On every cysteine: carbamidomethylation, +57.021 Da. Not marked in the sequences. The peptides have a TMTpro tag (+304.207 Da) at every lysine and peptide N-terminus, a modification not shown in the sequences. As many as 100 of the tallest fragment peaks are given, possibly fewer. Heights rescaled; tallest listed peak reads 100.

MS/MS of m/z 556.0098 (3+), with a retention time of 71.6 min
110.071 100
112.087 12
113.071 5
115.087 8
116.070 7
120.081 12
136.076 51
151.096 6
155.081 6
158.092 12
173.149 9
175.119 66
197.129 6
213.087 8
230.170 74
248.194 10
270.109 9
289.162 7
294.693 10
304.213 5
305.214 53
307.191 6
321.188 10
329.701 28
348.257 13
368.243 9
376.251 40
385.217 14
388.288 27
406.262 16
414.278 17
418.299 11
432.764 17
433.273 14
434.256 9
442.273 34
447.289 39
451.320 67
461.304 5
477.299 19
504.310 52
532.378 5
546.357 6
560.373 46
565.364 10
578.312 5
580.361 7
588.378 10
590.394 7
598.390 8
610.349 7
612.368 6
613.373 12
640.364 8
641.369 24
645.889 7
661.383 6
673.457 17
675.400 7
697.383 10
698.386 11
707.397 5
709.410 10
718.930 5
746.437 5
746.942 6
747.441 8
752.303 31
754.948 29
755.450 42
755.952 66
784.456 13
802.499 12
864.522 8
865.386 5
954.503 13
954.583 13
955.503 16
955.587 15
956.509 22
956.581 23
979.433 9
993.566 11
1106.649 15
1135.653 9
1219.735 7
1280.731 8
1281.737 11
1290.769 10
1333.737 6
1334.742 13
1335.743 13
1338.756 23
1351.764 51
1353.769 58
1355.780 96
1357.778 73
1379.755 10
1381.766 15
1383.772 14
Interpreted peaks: 175.119 -> y1, 304.213 -> y2^2, 368.243 -> y3^2, 864.522 -> y4, 432.764 -> y4^2, 993.566 -> y5, 1106.649 -> y6, 1219.735 -> y7, 1290.769 -> y8, 645.889 -> y8^2, 376.251 -> b1, 447.289 -> b2, 560.373 -> b3, 673.457 -> b4, 802.499 -> b5, 158.092 -> y1-NH3, 590.394 -> y2-NH3, 348.257 -> a1, 532.378 -> a3, 112.087 -> immonium R-NH3, 305.214 -> tag ion
Likeliest peptide: AAIIEEQKR [confident]
Modified residues: only the fixed ones; Precursor mass error: +0.3 ppm; Share of listed intensity explained: 21%; Organism: Homo sapiens; Residues the ladder does not order: none

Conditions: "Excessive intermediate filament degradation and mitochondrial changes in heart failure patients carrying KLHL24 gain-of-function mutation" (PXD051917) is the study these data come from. The sample analysed here came from Homo sapiens. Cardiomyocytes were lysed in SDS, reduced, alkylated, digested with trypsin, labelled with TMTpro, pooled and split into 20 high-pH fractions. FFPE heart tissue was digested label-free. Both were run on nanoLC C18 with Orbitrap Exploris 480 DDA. Digested with trypsin. Fragment spectra were generated by HCD and measured on Orbitrap Exploris 480.